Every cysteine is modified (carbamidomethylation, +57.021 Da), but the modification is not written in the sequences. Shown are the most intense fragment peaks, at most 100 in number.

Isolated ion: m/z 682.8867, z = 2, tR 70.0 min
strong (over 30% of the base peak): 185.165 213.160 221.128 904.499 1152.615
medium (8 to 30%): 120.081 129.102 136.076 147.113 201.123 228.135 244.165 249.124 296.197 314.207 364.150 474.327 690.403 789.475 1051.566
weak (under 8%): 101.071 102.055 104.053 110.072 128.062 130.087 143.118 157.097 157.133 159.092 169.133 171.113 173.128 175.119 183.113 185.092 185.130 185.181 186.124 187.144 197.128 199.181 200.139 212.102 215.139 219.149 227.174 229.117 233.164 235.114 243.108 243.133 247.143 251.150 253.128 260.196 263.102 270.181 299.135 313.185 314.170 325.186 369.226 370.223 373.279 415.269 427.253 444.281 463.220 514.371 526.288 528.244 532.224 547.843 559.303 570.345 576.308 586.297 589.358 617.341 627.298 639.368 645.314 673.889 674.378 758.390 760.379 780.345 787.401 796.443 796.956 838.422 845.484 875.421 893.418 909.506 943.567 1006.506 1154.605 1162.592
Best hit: LVTFDVTDTLLK
Confidence: 0.99
Modifications: none | Monoisotopic mass: 1363.7599 Da | Error: -0.8 ppm | Matched intensity: 69% | Cleavages seen: 10 of 11 | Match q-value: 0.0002 | Taxon: Psylliodes chrysocephalus | Neutral mass: 1363.759 Da
Peak identities: {"147.113": "y1", "260.196": "y2", "373.279": "y3", "474.327": "y4", "589.358": "y5", "690.403": "y6", "789.475": "y7", "904.499": "y8", "1051.566": "y9", "526.288": "y9(2+)", "1152.615": "y10", "213.160": "b2", "314.207": "b3", "576.308": "b5", "129.102": "y1-H2O", "130.087": "y1-NH3", "617.341": "y11-H2O(2+)", "296.197": "b3-H2O", "185.165": "a2", "673.889": "prec-H2O(2+)", "674.378": "prec-NH3(2+)", "173.128": "int. VT-CO", "183.113": "int. VT-H2O", "187.144": "int. TL-CO", "197.128": "int. TL-H2O", "199.181": "int. LL-CO", "201.123": "int. VT", "215.139": "int. TL", "221.128": "int. TF-CO", "227.174": "int. LL", "249.124": "int. TF", "263.102": "int. FD", "364.150": "int. TFD", "463.220": "int. VTFD", "120.081": "imm F"}

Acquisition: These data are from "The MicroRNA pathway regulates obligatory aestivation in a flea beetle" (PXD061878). In terms of species, the sample is from Psylliodes chrysocephalus. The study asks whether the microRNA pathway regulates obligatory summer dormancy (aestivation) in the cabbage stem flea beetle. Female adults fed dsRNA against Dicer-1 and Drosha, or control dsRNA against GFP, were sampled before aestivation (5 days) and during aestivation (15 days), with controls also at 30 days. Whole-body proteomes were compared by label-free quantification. Experimental condition: material: whole body, adult females (pool of 4). Protease used: trypsin. These are HCD spectra acquired on Q Exactive.